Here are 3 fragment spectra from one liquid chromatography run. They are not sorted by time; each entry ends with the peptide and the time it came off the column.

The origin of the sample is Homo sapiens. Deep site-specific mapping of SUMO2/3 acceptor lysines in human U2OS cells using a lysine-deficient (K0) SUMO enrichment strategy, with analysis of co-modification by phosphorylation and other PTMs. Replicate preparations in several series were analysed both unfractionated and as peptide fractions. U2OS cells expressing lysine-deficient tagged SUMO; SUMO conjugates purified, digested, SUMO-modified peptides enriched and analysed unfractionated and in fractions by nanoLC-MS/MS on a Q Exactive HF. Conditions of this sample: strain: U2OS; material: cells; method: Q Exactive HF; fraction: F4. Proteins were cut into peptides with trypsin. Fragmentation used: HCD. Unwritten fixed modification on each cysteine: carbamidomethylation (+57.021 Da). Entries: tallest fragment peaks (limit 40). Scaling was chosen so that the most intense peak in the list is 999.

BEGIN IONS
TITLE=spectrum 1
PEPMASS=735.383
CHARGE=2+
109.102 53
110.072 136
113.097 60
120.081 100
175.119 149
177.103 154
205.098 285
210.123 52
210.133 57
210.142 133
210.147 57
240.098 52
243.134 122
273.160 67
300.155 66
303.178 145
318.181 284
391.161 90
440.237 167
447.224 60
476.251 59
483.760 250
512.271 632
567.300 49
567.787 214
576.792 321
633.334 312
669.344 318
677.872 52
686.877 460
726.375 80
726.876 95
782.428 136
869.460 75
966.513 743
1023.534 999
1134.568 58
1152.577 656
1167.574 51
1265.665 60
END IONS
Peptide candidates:
#1 GFIEGPSLTQHQR [secure, 99%]
What each peak is: y1 at 175.119, y2 at 303.178, y3 at 440.237, y5 at 669.344, y6 at 782.428, y7 at 869.460, y8 at 966.513, y8²⁺ at 483.760, y9 at 1023.534, y9²⁺ at 512.271, y10 at 1152.577, y10²⁺ at 576.792, y11 at 1265.665, y11²⁺ at 633.334, b2 at 205.098, b3 at 318.181, b4 at 447.224, b11 at 1167.574, y10-H2O at 1134.568, y10-H2O²⁺ at 567.787, a2 at 177.103, parent-H2O²⁺ at 726.375, int. IE at 243.134, int. IEG at 300.155, H immonium at 110.072, F immonium at 120.081, parent-H2O²⁺+i at 726.876
RT: 34.3 min

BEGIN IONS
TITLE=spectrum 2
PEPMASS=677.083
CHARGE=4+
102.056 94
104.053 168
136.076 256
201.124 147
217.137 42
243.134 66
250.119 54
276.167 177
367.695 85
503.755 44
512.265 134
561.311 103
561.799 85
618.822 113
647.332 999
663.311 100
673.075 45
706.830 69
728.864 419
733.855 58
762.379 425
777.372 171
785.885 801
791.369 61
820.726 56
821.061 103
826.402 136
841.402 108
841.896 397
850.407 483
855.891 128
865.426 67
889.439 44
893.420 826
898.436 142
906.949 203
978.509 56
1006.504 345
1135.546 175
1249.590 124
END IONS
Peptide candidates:
#1 DLYRDVMLENYGNVFSLDRETR [secure, 99%]
What each peak is: y2 at 276.167, y4 at 561.311, y8²⁺ at 512.265, y9²⁺ at 561.799, y10²⁺ at 618.822, y11²⁺ at 647.332, y12²⁺ at 728.864, y13²⁺ at 785.885, y14²⁺ at 850.407, y15²⁺ at 906.949, y20³⁺ at 826.402, b5 at 663.311, b6 at 762.379, b7 at 893.420, b8 at 1006.504, b8²⁺ at 503.755, b9 at 1135.546, b10 at 1249.590, b11²⁺ at 706.830, b14²⁺ at 841.896, y13-NH3²⁺ at 777.372, y14-H2O²⁺ at 841.402, y15-NH3²⁺ at 898.436, a2 at 201.124, a7 at 865.426, a8 at 978.509, int. LE at 243.134, E immonium at 102.056, M immonium at 104.053, Y immonium at 136.076
RT: 65.4 min

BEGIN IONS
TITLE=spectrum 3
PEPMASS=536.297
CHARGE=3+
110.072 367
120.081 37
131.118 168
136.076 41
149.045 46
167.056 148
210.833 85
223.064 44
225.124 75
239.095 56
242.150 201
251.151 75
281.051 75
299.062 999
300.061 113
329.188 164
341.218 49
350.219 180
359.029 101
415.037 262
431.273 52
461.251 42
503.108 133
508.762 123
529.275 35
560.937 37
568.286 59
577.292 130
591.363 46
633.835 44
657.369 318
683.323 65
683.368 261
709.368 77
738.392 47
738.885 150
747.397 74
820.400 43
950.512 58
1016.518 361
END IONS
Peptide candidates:
#1 LQVLHPFDPEQRK [secure, 99%]
What each peak is: y3 at 431.273, y5 at 657.369, y5²⁺ at 329.188, y8 at 1016.518, y8²⁺ at 508.762, y9²⁺ at 577.292, y10²⁺ at 633.835, y11²⁺ at 683.368, y12²⁺ at 747.397, b2 at 242.150, b3 at 341.218, b5 at 591.363, b8 at 950.512, y9-H2O²⁺ at 568.286, y12-H2O²⁺ at 738.392, y12-NH3²⁺ at 738.885, b2-NH3 at 225.124, int. LH at 251.151, int. VLH at 350.219, H immonium at 110.072, F immonium at 120.081
RT: 36.3 min